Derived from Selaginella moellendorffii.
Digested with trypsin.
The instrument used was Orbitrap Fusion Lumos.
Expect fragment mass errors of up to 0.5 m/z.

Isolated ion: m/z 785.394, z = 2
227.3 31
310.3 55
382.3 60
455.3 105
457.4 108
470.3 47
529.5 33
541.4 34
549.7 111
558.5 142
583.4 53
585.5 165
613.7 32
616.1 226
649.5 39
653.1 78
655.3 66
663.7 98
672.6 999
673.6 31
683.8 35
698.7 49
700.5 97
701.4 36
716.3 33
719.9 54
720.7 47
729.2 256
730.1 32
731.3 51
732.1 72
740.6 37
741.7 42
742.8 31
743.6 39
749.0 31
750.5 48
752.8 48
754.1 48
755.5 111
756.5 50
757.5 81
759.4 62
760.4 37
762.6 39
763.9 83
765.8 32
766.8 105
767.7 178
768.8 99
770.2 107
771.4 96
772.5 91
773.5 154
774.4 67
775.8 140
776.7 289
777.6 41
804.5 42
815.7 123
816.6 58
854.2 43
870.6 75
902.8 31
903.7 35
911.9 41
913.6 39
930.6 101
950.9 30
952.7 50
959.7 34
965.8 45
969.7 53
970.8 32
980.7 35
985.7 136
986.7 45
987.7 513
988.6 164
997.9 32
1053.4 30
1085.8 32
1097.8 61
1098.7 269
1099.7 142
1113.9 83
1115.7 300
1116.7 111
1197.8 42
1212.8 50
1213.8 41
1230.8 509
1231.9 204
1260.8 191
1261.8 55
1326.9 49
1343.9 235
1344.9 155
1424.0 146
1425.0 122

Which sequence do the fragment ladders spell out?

Precursor neutral mass is 1568.773 Da (m/z 785.394, charge state 2+).

The y series goes from the C-terminus, and its starting value is water plus a proton (19.018):
y2 310.3: +291.3 = perhaps K/Q + Y (order unknown)
y3 457.4: +147.1 = F
y4 585.5: +128.1 = K/Q
y5 700.5: +115.0 = D
y6 815.7: +115.2 = D
y7 930.6: +114.9 = D
y8 987.7: +57.1 = G
y9 1115.7: +128.0 = K/Q
y10 1230.8: +115.1 = D
y11 1343.9: +113.1 = L/I
Remaining mass between the last y ion and MH+: 225.9 = perhaps E + P, or L/I + L/I (order unknown)

b ladder from the N-terminus, baseline proton = 1.007:
b ion 755.5: +754.5 = a stretch of undetermined residues
b ion 870.6: +115.1 = D
b ion 985.7: +115.1 = D
b ion 1113.9: +128.2 = K/Q
b ion 1260.8: +146.9 = F
b ion 1424.0: +163.2 = Y
What remains between the final b ion and the whole peptide (MH+, less water)? 127.8 = K/Q

So far the sequence reads [225.9]LD(K/Q)GDDD(K/Q)FY(K/Q), with masses in place of the unread parts. Any L could be I.

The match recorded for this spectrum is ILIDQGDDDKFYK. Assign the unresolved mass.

225.9: IL, 226.168 by calculation
The whole peptide comes to 1568.772 Da, against 1568.773 measured.

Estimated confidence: near certain, 99%
Ions assigned: 672.6 is y_11²⁺; 987.7 is y_8; 1230.8 is y_10; 1115.7 is y_9; 776.7 is parent-H2O²⁺; 1098.7 is y_9-NH3; 729.2 is y_12²⁺; 1343.9 is y_11; 616.1 is y_10²⁺; 1231.9 is y_10 isotope; 1260.8 is b_11; 585.5 is y_4; 988.6 is y_8 isotope; 1344.9 is y_11 isotope; 1424.0 is b_12; 1099.7 is y_9-NH3 isotope; 558.5 is y_9²⁺; 985.7 is b_9; 815.7 is y_6; 1425.0 is b_12 isotope; 1116.7 is y_9 isotope; 755.5 is b_7; 457.4 is y_3; 930.6 is y_7; 663.7 is y_11-H2O²⁺; 700.5 is y_5; 1113.9 is b_10; 870.6 is b_8; 1097.8 is y_9-H2O; 816.6 is y_6 isotope; 1261.8 is b_11 isotope; 310.3 is y_2; 969.7 is y_8-H2O; 756.5 is b_7 isotope; 1212.8 is y_10-H2O; 986.7 is b_9 isotope; 913.6 is y_7-NH3; 701.4 is y_5 isotope; 970.8 is y_8-H2O isotope